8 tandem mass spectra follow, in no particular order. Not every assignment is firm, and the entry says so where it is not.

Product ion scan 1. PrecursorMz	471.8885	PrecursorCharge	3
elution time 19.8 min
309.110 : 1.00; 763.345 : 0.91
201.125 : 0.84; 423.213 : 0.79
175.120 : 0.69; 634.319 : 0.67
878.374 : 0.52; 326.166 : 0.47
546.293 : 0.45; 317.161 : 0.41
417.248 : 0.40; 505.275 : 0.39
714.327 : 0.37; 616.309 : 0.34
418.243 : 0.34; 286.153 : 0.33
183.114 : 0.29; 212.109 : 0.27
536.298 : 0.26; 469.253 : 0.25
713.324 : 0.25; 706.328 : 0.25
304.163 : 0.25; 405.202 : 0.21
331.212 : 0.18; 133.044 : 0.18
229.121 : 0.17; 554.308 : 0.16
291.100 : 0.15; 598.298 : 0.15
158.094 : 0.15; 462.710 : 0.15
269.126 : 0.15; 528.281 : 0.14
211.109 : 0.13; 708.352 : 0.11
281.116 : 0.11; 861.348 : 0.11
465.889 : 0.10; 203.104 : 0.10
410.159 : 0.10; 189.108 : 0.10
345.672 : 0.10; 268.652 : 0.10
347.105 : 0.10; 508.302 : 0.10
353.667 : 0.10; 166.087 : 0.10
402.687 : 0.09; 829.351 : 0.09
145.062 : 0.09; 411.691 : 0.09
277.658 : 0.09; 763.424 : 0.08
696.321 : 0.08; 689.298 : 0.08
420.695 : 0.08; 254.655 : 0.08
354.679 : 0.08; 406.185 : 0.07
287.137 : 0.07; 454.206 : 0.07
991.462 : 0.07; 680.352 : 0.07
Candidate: ERHLN[Deamidated]GC[Carbamidomethyl]EIER
Match probability: 99%
Mods: deamidation on N5 and carbamidomethylation on C7; Chemical formula: C56H92N20O21S; Species: Trichoplusia ni
Interpreted peaks:
133.044 immonium C(cam)
158.094 y1-NH3
175.120 y1
201.125 int. LN[Deamidated]-CO
203.104 b3-H2O 2+
212.109 b3 2+
229.121 int. LN[Deamidated]
268.652 b4 2+
269.126 b2-NH3
286.153 b2
287.137 y2-NH3
304.163 y2
317.161 b5-H2O 2+
326.166 b5 2+
345.672 b6-H2O 2+
347.105 int. GC[Carbamidomethyl]E
353.667 y5 2+
354.679 b6 2+
405.202 b3-H2O
406.185 b3-NH3
417.248 y3
423.213 b3
465.889 prec-H2O 3+
508.302 a4
528.281 y4-H2O
536.298 b4
546.293 y4
680.352 a6
689.298 y5-NH3
706.328 y5
708.352 b6
763.345 y6
861.348 y7-NH3
878.374 y7
991.462 y8

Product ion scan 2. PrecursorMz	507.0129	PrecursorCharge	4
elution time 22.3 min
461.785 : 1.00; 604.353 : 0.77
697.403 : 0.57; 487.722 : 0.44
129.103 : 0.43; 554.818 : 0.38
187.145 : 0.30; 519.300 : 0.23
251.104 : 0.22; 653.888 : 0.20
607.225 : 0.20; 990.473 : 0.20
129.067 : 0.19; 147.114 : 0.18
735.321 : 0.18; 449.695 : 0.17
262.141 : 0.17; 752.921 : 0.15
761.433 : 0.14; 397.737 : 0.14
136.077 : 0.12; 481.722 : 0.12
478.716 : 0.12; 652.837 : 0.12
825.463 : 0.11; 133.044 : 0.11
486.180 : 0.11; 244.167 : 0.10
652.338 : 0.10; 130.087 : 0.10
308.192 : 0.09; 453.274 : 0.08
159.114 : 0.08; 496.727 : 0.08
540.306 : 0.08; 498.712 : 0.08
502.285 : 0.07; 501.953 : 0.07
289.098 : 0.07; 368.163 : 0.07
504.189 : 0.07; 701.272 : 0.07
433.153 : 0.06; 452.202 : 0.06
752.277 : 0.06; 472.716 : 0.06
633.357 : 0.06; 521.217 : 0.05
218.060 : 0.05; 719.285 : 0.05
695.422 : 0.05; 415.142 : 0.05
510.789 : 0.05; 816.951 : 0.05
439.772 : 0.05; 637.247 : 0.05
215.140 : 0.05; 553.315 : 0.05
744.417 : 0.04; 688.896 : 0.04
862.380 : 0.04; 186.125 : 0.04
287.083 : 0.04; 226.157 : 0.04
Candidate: AGSC[Carbamidomethyl]GAQSVVAN[Deamidated]ARPRPTPK
Match probability: 99%
Mods: carbamidomethylation on C4 and deamidation on N12; Chemical formula: C83H141N29O28S; Species: Trichoplusia ni
Interpreted peaks:
129.067 b2
129.103 y1-H2O
130.087 y1-NH3
133.044 immonium C(cam)
147.114 y1
218.060 int. C[Carbamidomethyl]G
226.157 y2-H2O
244.167 y2
289.098 int. C[Carbamidomethyl]GA
308.192 y8 3+
415.142 b5-H2O
433.153 b5
453.274 y8-NH3 2+
461.785 y8 2+
486.180 b6-H2O
504.189 b6
510.789 y9-NH3 2+
519.300 y9 2+
554.818 y10 2+
604.353 y11 2+
653.888 y12 2+
688.896 y13-NH3 2+
695.422 y6
697.403 y13 2+
701.272 b8-H2O
719.285 b8
752.921 y14-NH3 2+
761.433 y14 2+
816.951 y16-NH3 2+
825.463 y16 2+

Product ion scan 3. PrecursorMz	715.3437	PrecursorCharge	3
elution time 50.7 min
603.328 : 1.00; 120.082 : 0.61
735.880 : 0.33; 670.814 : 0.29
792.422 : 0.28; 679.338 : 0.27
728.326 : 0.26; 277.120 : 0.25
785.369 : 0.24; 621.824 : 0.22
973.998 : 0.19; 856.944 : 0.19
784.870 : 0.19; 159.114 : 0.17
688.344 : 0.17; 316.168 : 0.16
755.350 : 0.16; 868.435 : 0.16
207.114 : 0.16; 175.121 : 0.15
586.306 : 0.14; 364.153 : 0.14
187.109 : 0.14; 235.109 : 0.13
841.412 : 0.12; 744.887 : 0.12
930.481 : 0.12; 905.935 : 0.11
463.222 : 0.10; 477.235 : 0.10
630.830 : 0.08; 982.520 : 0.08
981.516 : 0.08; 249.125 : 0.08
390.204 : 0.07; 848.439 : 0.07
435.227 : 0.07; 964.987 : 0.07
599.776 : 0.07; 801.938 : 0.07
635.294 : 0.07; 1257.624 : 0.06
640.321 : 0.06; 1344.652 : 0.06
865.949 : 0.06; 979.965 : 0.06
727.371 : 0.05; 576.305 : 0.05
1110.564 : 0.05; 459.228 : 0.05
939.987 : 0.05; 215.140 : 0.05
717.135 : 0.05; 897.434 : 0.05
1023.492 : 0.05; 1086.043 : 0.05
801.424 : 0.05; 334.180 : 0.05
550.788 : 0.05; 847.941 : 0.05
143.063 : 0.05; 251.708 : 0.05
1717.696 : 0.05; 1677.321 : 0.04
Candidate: VSFELLDAAGSGRAS[Phospho]PPAYR
Match probability: 80%
Could also be: VSFELLDAAGS[Phospho]GRASPPAYR, 20%
Interpreted peaks, taking the likeliest candidate:
120.082 immonium F
159.114 a2
175.121 y1
187.109 b2
207.114 int. SF-CO
235.109 int. SF
249.125 int. FE-CO
277.120 int. FE
316.168 b3-H2O
334.180 b3
364.153 int. SFE
390.204 int. FEL
435.227 a4
463.222 b4
477.235 int. SFEL
550.788 y11-H3PO4 2+
576.305 b5
586.306 y5-NH3
599.776 y11 2+
603.328 y5
621.824 y13-H3PO4 2+
635.294 y12 2+
670.814 y13 2+
728.326 y14 2+
735.880 y15-H3PO4 2+
784.870 y15 2+
785.369 y15 2+ isotope
792.422 y16-H3PO4 2+
841.412 y16 2+
856.944 y17-H3PO4 2+
905.935 y17 2+
930.481 y18-H3PO4 2+
973.998 y19-H3PO4 2+

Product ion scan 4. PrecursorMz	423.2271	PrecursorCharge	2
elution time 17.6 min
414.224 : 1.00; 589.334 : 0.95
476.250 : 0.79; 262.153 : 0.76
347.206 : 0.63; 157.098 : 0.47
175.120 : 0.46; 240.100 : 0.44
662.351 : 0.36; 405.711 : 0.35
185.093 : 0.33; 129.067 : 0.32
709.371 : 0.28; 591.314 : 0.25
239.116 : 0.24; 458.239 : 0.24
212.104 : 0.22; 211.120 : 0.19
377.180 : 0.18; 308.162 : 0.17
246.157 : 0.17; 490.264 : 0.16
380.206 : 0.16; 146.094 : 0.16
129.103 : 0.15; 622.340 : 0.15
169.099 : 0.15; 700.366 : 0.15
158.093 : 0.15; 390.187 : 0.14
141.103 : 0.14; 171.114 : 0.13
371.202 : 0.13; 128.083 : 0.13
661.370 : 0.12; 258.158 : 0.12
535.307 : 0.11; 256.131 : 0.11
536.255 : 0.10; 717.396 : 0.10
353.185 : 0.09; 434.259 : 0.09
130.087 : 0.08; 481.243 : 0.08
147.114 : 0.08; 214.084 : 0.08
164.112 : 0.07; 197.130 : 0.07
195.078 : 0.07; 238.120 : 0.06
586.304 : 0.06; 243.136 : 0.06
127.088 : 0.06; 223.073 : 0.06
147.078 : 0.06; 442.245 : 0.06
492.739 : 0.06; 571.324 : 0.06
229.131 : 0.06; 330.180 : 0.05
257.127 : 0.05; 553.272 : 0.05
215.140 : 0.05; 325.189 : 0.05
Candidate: QQLETAR
Match probability: 90%
Mods: none; Chemical formula: C34H60N12O13
Interpreted peaks:
158.093 y1-NH3
175.120 y1
215.140 int. LE-CO
229.131 a2
239.116 b2-H2O
240.100 b2-NH3
243.136 int. LE
246.157 y2
257.127 b2
330.180 y3-NH3
347.206 y3
353.185 b3-NH3
414.224 prec-H2O 2+
458.239 y4-H2O
476.250 y4
481.243 b4-H2O
571.324 y5-H2O
589.334 y5
700.366 y6-NH3
717.396 y6

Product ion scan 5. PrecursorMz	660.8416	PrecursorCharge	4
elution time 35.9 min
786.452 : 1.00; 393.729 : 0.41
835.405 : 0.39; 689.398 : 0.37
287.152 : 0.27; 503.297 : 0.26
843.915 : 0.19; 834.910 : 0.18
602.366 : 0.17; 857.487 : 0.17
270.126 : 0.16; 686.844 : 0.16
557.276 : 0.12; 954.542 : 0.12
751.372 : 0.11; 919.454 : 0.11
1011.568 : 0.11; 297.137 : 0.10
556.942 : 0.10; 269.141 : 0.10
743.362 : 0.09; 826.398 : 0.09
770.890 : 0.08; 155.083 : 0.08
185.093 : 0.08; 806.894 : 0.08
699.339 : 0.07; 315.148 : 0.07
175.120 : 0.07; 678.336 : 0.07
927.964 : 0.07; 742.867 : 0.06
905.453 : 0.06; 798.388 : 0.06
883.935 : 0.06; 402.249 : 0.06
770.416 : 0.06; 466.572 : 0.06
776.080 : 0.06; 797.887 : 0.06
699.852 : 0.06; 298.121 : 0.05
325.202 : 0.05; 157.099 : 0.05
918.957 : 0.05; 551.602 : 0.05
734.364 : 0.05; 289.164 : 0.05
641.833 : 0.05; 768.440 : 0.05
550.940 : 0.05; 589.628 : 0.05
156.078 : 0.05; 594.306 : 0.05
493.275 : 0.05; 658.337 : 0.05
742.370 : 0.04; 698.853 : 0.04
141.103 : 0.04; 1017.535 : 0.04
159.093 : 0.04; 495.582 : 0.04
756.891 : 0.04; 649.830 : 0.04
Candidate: QWPARPGLQHQN[Deamidated]SQGPAPSVTLNR
Match probability: 65%
Could also be: QWPARPGLQHQ[Deamidated]NSQGPAPSVTLNR, 15%; QWPARPGLQ[Deamidated]HQNSQGPAPSVTLNR, 15%
Species: Trichoplusia ni
Interpreted peaks, taking the likeliest candidate:
155.083 int. PG
157.099 int. PS-CO
159.093 immonium W
175.120 y1
185.093 int. PS
287.152 a2
289.164 y2
297.137 b2-H2O
298.121 b2-NH3
315.148 b2
325.202 int. PAR
393.729 y7 2+
402.249 y3
503.297 y4
602.366 y5
641.833 b11-NH3 2+
689.398 y6
698.853 b12-H2O 2+
699.339 b12-NH3 2+
742.370 b13-H2O 2+
742.867 b13-NH3 2+
743.362 b13-NH3 2+ isotope
751.372 b13 2+
768.440 y7-H2O
776.080 y22 3+
786.452 y7
806.894 b14-NH3 2+
834.910 b15-H2O 2+
835.405 b15-NH3 2+
843.915 b15 2+
857.487 y8
883.935 b16-NH3 2+
918.957 b17-H2O 2+
919.454 b17-NH3 2+
927.964 b17 2+
954.542 y9
1011.568 y10
1017.535 b9-NH3

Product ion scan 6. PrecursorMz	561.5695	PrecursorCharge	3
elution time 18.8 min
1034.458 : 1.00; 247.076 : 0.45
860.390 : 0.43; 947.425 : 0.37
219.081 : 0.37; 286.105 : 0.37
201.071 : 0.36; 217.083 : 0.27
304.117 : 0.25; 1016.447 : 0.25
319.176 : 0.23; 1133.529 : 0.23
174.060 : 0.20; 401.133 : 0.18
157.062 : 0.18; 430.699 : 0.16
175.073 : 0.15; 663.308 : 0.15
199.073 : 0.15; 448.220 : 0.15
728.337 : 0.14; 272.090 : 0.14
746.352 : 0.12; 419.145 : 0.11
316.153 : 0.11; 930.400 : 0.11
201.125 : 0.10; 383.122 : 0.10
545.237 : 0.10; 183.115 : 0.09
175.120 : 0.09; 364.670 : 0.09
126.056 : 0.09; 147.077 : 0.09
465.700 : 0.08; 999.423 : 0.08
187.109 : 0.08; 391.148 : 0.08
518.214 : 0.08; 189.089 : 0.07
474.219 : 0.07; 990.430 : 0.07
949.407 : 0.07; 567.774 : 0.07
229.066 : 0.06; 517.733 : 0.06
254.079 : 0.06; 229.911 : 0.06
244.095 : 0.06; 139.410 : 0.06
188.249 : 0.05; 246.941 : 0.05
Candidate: MDSSEVSSNT[Dehydrated]TNEGSR
Match probability: 85%
Mods: dehydration on T10; Chemical formula: C63H103N21O31S; Species: Trichoplusia ni
Interpreted peaks:
147.077 int. SS-CO
157.062 int. SS-H2O
175.073 int. SS
175.120 y1
187.109 int. VS
189.089 int. SE-CO
199.073 int. SE-H2O
217.083 int. SE
219.081 a2
229.066 b2-H2O
244.095 int. NE
247.076 b2
286.105 int. SSE-H2O
304.117 int. SSE
316.153 int. SEV
319.176 y3
364.670 y7-H2O 2+
419.145 int. DSSE
430.699 y8 2+
448.220 y4
465.700 y9-NH3 2+
474.219 y9 2+
517.733 y10 2+
545.237 y5-NH3
663.308 y6
728.337 y7-H2O
746.352 y7
860.390 y8
930.400 y9-NH3
947.425 y9
1016.447 y10-H2O
1034.458 y10
1133.529 y11

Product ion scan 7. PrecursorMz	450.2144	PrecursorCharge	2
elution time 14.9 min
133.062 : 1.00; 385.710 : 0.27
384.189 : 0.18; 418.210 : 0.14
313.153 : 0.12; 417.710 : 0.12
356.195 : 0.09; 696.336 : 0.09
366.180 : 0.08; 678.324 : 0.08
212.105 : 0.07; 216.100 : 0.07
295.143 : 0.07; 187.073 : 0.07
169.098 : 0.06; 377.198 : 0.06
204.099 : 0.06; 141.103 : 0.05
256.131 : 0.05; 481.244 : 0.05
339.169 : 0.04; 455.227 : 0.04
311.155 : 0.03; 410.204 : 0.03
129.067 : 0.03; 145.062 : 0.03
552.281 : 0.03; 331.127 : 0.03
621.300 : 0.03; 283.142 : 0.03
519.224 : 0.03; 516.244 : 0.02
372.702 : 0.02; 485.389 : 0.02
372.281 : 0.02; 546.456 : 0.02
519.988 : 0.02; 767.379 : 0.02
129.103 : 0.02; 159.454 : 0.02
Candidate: APNTPASGAN
Match probability: 99%
Mods: none; Chemical formula: C36H58N12O15; Species: Achromobacter lyticus
Interpreted peaks:
129.067 int. GA
133.062 y1
141.103 a2
145.062 int. SG
169.098 b2
187.073 y2-NH3
204.099 y2
212.105 int. PN
216.100 int. NT
256.131 int. PAS
283.142 b3
295.143 int. PNT-H2O
313.153 int. PNT
331.127 y4-NH3
356.195 a4
366.180 b4-H2O
384.189 b4
410.204 int. PNTP
481.244 b5
516.244 y6
552.281 b6
621.300 b7-H2O
678.324 b8-H2O
696.336 b8
767.379 b9

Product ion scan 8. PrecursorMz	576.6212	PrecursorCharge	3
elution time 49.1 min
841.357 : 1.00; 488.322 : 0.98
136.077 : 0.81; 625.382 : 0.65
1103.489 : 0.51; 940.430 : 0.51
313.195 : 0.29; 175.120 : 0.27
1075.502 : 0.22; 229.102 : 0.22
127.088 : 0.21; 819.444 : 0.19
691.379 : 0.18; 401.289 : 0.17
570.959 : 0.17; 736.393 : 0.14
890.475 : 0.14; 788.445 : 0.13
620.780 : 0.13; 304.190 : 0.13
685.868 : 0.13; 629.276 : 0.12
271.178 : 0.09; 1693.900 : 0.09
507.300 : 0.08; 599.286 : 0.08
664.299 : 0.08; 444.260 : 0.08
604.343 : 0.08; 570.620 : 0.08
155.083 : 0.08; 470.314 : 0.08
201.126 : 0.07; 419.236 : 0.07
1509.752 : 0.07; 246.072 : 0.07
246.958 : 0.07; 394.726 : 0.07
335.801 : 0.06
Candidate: C[Pyro-carbamidomethyl]LTDRPDVYHSLLR
Match probability: 75%
Interpreted peaks:
136.077 immonium Y
175.120 y1
201.126 int. SL
229.102 a2
271.178 y2-NH3
304.190 y5-H2O 2+
313.195 y5 2+
394.726 y6 2+
401.289 y3
444.260 y7 2+
470.314 y4-H2O
488.322 y4
570.620 prec-H2O 3+
570.959 prec-NH3 3+
620.780 b10 2+
625.382 y5
629.276 b5
664.299 b11 2+
685.868 y11 2+
736.393 y12 2+
788.445 y6
841.357 b7
940.430 b8
1103.489 b9

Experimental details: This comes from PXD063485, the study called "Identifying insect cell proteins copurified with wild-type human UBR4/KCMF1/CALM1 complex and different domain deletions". Sample organism: Trichoplusia ni. Complexes overexpressed in High Five cells, purified by HisTrap and size-exclusion chromatography; in-solution urea denaturation, DTT/IAA, digestion with trypsin, LysC or AspN (semi-specific N-terminal search); Orbitrap Exploris 480. Recorded for this sample: strain: High Five cells; material: purified recombinant human UBR4/KCMF1/CALM1 complex with copurified insect proteins; extract: HisTrap affinity and size-exclusion purification. The protease here was trypsin. Spectra from Orbitrap Exploris 480, fragmentation method HCD.